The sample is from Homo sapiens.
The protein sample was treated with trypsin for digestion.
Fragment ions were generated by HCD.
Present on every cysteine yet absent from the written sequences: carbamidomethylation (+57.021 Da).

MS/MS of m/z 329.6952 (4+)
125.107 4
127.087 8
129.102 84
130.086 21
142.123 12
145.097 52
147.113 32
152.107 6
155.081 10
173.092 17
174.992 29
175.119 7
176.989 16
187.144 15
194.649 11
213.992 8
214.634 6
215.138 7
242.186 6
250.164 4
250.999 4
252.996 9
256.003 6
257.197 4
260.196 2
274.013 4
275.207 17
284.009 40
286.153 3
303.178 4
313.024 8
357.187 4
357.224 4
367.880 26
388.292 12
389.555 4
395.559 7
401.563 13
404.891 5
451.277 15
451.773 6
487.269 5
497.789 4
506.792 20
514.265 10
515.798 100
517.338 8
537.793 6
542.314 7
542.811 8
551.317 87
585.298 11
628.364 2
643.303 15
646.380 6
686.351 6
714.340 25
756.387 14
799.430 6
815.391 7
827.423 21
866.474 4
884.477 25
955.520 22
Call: LTAERVEELKK
Reliability: 99%
PTMs: none; Molecular formula: C57H102N16O19; Monoisotopic mass: 1314.7507 Da; Error: +0.7 ppm; Matched intensity: 62%; Bonds covered: 9 of 10; Organism: Homo sapiens
What each peak is:
y8²⁺: 515.798
y9²⁺: 551.317
y1-H2O: 129.102
int TA-CO: 145.097
y1: 147.113
y9³⁺: 367.880
y1-NH3: 130.086
y8-H2O²⁺: 506.792
int TA: 173.092
y2: 275.207
a2: 187.144
y7²⁺: 451.277
y10³⁺: 401.563
y3: 388.292
y3²⁺: 194.649
int TA-H2O: 155.081
int ERVE: 514.265
y4: 517.338
y9-H2O²⁺ 13C: 542.811
y9-H2O²⁺: 542.314
b2: 215.138
int LK: 242.186
y5: 646.380
b7: 799.430
y4-H2O²⁺: 250.164
y2-H2O: 257.197
int AER: 357.187
int ER: 286.153
y5-H2O: 628.364